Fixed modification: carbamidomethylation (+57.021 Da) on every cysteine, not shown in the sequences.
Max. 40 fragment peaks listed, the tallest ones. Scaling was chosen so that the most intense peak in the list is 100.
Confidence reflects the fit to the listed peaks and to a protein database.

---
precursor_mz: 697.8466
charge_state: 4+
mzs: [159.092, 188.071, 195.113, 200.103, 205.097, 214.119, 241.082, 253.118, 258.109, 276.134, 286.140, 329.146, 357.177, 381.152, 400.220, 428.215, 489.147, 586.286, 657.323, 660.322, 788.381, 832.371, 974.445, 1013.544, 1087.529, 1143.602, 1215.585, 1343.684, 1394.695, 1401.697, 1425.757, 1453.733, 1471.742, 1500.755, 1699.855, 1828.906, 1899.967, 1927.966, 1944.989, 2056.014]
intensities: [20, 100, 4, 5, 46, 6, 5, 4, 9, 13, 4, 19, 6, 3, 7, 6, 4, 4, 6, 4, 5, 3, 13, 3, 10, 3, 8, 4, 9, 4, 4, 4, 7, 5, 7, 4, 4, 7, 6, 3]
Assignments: 159.092: imm W, 200.103: internal AQ, 205.097: y1, 214.119: b3, 258.109: internal QE, 276.134: y2, 286.140: internal ADV, 329.146: b4, 357.177: internal DIQ, 400.220: a5, 428.215: b5, 974.445: b10, 1087.529: b11, 1215.585: b12, 1343.684: b13, 1394.695: p^2, 1453.733: b14-18, 1471.742: b14, 1699.855: b16, 1828.906: b17, 1899.967: a18, 1927.966: b18
Proposed peptides: {"AAADVTDKSDIQKQIDEVKAQEEAW": "confident"}
Modifications: none | Molecular formula: C119H190N32O45 | Theoretical neutral mass: 2787.3563 Da | Mass error: +0.4 ppm | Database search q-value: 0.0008 | Observed mass: 2787.357 Da

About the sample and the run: The sample is from Caenorhabditis elegans. The sample: strain: syp-4::ha(ie29); gfp::cosa-1(meIs8); genotype: HA-tagged SYP-4, GFP-tagged COSA-1; material: meiotic nuclei from germline; time: young adult (48 hours after L1); medium: peptone-enriched nematode growth medium with E. coli OP50; treatment: bait: anti-HA antibody (SYP-4::HA); extract: anti-HA immunoprecipitation, in-gel digestion. Proteolysis was carried out with chymotrypsin.